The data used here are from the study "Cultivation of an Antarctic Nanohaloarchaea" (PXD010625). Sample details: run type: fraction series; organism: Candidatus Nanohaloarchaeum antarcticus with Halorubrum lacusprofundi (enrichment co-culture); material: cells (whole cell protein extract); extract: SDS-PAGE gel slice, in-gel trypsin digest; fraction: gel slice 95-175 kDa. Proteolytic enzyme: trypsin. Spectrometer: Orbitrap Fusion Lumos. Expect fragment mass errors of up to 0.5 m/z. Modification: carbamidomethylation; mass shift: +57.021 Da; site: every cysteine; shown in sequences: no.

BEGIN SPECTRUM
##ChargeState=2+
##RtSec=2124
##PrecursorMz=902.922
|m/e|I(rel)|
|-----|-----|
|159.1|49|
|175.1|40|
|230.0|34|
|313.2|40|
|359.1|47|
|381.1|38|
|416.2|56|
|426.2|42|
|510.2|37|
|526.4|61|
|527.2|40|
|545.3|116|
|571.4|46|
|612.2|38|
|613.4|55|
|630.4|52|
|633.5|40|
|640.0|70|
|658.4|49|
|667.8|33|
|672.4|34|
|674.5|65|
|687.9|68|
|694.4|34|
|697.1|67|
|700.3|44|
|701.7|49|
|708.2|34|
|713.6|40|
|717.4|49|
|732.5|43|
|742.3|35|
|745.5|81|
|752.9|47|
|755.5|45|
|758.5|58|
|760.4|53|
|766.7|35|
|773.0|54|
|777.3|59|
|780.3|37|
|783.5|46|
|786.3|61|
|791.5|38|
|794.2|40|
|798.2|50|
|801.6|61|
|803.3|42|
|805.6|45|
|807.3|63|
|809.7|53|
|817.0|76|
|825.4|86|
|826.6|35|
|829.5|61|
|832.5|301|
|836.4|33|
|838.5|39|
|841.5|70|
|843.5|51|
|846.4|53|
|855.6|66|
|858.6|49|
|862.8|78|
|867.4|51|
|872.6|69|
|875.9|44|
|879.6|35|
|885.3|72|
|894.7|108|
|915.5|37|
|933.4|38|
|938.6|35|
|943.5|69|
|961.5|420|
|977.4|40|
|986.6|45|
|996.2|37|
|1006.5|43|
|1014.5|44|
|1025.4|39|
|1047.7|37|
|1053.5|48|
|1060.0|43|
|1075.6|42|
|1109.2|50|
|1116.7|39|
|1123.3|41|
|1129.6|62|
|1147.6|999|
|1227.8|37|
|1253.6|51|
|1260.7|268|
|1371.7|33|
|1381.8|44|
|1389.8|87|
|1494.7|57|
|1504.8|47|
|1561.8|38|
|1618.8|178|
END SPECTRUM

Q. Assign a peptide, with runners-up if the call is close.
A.
#1 SVGGDEIWESAEEQLR (99%)

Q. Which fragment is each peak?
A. y(1) = 175.1 | b(6) or y(4) = 545.3 | a(7) = 630.4 | b(7) = 658.4 | y(5) = 674.5 | y(6) = 745.5 | y(12)(2+) = 752.9 | y(7) = 832.5 | y(8)-18 = 943.5 | y(8) = 961.5 | y(9)-18 = 1129.6 | y(9) = 1147.6 | y(10) or b(12) = 1260.7 | y(11) = 1389.8 | y(12) = 1504.8 | y(13) = 1561.8 | y(14) = 1618.8

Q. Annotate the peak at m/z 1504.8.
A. Identity of m/z 1504.8: y(12) - the last 12 residues (DEIWESAEEQLR), charge 1+.

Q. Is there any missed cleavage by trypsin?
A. There are none.

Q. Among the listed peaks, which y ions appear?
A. y1, y5, y6, y7, y8, y9, y11, y12, y13 and y14.